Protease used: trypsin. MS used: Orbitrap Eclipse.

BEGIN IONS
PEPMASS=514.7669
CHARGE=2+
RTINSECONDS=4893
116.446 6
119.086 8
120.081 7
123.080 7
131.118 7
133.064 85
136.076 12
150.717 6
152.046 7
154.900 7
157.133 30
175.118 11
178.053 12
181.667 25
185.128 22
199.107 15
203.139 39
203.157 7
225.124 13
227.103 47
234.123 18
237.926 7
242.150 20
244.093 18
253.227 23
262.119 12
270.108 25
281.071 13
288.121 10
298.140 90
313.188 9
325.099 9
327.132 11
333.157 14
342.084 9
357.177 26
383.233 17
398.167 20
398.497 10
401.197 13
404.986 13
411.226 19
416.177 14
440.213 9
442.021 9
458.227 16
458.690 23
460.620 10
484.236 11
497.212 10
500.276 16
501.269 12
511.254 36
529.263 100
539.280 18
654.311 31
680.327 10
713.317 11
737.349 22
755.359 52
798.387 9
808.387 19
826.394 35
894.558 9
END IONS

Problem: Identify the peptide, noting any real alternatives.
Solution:
* LQDTAPEALA, probability 99%

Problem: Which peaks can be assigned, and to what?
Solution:
529.263 b(5)
298.140 int APE
755.359 b(7)
203.139 y(2)
511.254 b(5)-H2O
826.394 b(8)
357.177 b(3)
270.108 int DTA-H2O
737.349 b(7)-H2O
185.128 y(2)-H2O
242.150 b(2)
808.387 b(8)-H2O
411.226 int PEAL
500.276 y(5)
458.227 b(4)
416.177 int QDTA
225.124 b(2)-NH3
501.269 a(5)
288.121 int DTA
440.213 b(4)-H2O

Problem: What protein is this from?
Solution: Transcriptional regulator Rv0485 (Rv0485, P9WKV1), residues 429 to 438.